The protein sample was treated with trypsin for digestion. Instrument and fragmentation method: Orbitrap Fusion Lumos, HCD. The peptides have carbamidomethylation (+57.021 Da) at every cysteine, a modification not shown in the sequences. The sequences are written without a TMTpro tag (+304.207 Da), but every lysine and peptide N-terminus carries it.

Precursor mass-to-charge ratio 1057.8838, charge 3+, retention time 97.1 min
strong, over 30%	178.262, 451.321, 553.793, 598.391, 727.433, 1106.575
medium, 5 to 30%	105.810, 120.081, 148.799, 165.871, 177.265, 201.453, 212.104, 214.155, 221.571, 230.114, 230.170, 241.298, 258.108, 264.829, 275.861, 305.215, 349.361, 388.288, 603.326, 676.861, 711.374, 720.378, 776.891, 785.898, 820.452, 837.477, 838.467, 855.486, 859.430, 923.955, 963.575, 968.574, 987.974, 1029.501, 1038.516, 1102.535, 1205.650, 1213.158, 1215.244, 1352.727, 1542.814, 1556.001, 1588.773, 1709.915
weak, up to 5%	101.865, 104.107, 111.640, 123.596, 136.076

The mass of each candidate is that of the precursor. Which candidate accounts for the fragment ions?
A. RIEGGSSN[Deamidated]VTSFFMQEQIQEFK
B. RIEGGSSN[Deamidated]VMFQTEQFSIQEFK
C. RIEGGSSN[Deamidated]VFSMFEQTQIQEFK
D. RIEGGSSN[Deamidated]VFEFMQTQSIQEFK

Select C (RIEGGSSN[Deamidated]VFSMFEQTQIQEFK). Count of matched b and y ions: 11 for A, 10 for B, 18 for C and 12 for D.

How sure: very likely, 95%
Annotated peaks:
m/z 553.793: b8(2+)
m/z 451.321: y1
m/z 1106.575: b8
m/z 598.391: y2
m/z 727.433: y3
m/z 855.486: y4
m/z 923.955: b14(2+)
m/z 720.378: b11(2+)
m/z 603.326: b9(2+)
m/z 838.467: y4-17
m/z 676.861: b10(2+)
m/z 968.574: y5
m/z 120.081: immonium F
m/z 711.374: b11-18(2+)
m/z 1205.650: b9
m/z 776.891: b12-18(2+)
m/z 1029.501: b16-18(2+)
m/z 785.898: b12(2+)
m/z 987.974: b15(2+)
m/z 230.114: internal QT
m/z 859.430: b13(2+)
m/z 1352.727: b10
m/z 837.477: y4-18
m/z 1102.535: b17(2+)
m/z 212.104: internal QT-18
m/z 305.215: tag ion
m/z 1038.516: b16(2+)
m/z 258.108: internal EQ